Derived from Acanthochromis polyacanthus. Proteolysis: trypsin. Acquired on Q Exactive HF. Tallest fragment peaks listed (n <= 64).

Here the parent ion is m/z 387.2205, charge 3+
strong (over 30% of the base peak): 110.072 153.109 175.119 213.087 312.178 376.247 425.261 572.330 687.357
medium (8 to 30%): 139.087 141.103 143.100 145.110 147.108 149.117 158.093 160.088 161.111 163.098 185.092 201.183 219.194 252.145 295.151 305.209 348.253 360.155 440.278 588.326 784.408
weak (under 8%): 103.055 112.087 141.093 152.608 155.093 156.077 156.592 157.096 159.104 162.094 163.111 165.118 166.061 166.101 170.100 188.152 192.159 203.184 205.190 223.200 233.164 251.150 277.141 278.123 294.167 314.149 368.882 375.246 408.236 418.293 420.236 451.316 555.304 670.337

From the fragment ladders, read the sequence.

For the precursor at m/z 387.2205 in charge state 3+, the neutral mass is 1158.640 Da.

For the y series, read from the C-terminus and start from water plus a proton (19.018):
y1 175.119: +156.101 = R
y2 312.178: +137.059 = H
y3 425.261: +113.083 = L/I
y4 572.330: +147.069 = F
y5 687.357: +115.027 = D
y6 784.408: +97.051 = P
The gap from the last y ion to the whole peptide (MH+) is 375.24, which corresponds to A with the terminal +304.21

b ions, from the N-terminus, starting at a proton (1.007):
b1 376.247: +375.240 = A with the terminal +304.21
b3 588.326: +212.079 = tentatively D + P, order unknown

Spectrum assigned to (+304.21)-APDFLHR (calc. 1158.645 Da). The steps do not tell L from I, so the letters chosen there are not shown by the ladders.

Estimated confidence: confident
Assignments: immonium H (110.072), immonium R-NH3 (112.087), y2++ (156.592), y1-NH3+ (158.093), y1+ (175.119), internal-PD-CO (185.092), internal-PD (213.087), internal-LH (251.150), y2-H2O+ (294.167), y2-NH3+ (295.151), y2+ (312.178), a1+ (348.253), internal-PDF (360.155), b1+ (376.247), y3-NH3+ (408.236), y3+ (425.261), y4-NH3+ (555.304), y4+ (572.330), b3+ (588.326), y5+ (687.357), y6+ (784.408)